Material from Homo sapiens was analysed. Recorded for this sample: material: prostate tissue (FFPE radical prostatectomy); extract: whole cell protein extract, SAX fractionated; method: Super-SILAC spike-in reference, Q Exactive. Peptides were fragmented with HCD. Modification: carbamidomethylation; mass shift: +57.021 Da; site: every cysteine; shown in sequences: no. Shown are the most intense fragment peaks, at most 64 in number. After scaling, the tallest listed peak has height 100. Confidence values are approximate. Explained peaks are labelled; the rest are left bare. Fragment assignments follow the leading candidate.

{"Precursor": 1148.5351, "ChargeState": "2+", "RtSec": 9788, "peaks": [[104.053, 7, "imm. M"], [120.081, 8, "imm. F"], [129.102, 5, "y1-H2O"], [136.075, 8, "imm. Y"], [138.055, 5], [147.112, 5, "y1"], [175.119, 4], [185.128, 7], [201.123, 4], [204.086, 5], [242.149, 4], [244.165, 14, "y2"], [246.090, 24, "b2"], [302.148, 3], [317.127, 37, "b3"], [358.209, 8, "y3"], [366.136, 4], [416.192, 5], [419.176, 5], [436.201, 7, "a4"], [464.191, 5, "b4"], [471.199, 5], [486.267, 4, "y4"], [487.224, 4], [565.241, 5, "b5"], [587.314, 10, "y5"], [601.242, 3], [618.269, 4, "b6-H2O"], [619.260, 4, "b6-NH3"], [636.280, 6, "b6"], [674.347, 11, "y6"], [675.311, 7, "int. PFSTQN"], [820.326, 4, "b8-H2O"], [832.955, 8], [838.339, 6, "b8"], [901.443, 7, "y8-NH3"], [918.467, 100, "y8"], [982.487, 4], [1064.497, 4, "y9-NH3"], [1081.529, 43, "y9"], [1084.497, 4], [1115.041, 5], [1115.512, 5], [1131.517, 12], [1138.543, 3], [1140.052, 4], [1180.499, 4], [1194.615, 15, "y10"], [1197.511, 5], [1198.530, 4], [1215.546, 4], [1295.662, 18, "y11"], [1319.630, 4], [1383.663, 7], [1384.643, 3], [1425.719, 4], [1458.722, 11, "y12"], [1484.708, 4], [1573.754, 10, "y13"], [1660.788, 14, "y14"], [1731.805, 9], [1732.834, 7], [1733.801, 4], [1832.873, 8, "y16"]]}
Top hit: MNAFTASDYTLYPFSTQNPK (99%)
Monoisotopic mass: 2295.0518 Da
Precursor mass error: +1.7 ppm
Explained intensity: 72%
Backbone bonds with an ion: 17 of 19
Taxon: Homo sapiens
Observed mass: 2295.056 Da